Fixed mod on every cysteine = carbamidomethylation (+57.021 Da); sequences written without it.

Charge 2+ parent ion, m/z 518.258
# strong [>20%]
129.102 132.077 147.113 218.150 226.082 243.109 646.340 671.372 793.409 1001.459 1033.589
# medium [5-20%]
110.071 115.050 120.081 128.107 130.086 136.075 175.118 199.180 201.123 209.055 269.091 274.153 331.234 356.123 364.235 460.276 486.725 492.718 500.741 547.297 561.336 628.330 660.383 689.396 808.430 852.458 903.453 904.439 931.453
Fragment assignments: 147.11 (y1); 218.15 (y2); 331.23 (y3); 460.28 (y4); 646.34 (y6); 793.41 (y7); 243.11 (b2); 129.10 (y1-H2O); 130.09 (y1-NH3); 201.12 (y2-NH3); 628.33 (y6-H2O); 903.45 (y8-H2O); 904.44 (y8-NH3); 226.08 (b2-NH3); 120.08 (imm(F))
Ranking: {"NQFEGELAK": 0.99}
Monoisotopic mass: 1034.5033 Da; Explained intensity: 53%; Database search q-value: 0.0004; Precursor neutral mass: 1034.501 Da

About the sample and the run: The sample material stems from Nicotiana benthamiana. Conditions of this sample: material: leaf nuclear fractions and isolated Cajal bodies; extract: fluorescence-activated sorted nuclei and particles, crosslink reversed; method: label-free, Orbitrap Exploris 480, top20 HCD; pooled peak list. Protease for the digest: trypsin. Note that fragments of known charge are reported as if singly charged.